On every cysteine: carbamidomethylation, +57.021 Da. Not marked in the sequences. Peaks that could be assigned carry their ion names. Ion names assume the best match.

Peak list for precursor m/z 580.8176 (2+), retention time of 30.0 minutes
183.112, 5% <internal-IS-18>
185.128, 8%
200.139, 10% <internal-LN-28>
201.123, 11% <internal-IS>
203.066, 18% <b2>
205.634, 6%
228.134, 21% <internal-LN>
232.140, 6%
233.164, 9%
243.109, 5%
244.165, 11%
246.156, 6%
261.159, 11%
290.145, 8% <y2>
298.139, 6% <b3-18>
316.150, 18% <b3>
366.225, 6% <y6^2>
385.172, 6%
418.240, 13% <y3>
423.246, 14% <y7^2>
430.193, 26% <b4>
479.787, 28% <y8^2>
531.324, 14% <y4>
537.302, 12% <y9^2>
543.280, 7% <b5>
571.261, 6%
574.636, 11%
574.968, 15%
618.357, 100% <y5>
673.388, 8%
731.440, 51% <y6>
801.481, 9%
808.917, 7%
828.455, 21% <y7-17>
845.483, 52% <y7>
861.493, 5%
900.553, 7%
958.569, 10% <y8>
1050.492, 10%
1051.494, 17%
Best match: SDLNISLKDR
Posterior probability: 99%
Also possible: none
Elemental formula: C48H85N15O18
Precursor error: +0.8 ppm
Bonds covered: 8 of 9
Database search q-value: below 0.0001
Source protein: Nucleoporin NUP170 (NUP170, G0S7B6)
Organism: Chaetomium thermophilum

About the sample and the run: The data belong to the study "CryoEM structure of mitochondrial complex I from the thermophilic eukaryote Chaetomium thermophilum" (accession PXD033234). The sample analysed here came from Thermochaetoides thermophila. Recorded for this sample: material: purified mitochondrial complex I. Digestion protease: trypsin. Instrument: Orbitrap Fusion Lumos, HCD.